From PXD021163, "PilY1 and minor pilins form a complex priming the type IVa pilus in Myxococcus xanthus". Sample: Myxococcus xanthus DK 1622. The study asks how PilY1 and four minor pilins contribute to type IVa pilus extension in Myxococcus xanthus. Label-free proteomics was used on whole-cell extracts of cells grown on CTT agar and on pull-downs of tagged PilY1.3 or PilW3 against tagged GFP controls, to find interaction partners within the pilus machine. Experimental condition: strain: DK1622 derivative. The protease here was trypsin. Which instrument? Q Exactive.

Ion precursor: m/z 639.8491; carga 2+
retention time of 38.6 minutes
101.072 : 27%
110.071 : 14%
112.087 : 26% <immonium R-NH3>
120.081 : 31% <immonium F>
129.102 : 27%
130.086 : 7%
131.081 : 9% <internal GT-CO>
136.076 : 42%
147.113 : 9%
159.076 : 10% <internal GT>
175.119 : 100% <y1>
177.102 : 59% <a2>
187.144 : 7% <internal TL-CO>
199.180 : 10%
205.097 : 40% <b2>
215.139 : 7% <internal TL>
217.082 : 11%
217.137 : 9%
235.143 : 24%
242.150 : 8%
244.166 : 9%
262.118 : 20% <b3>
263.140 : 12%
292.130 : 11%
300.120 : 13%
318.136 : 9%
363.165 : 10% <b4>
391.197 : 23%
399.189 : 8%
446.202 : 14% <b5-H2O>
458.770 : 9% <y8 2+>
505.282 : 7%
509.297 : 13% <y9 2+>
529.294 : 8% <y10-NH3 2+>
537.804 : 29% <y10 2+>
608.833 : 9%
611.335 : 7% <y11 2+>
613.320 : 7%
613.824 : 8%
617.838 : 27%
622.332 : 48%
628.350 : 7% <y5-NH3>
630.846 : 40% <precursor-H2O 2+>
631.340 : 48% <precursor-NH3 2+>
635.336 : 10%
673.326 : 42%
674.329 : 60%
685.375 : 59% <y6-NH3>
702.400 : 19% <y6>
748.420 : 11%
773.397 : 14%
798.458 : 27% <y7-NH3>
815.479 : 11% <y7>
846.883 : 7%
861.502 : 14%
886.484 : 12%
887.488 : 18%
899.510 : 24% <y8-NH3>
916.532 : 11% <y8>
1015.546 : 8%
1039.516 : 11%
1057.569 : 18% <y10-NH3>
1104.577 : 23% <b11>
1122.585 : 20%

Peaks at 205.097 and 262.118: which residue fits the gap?
Here the gap is 57.021, a match for glycine (G) with its residue mass of 57.021.

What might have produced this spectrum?
GFGTTLGNSLRR, 99%

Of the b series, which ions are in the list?
b2, b3, b4 and b11.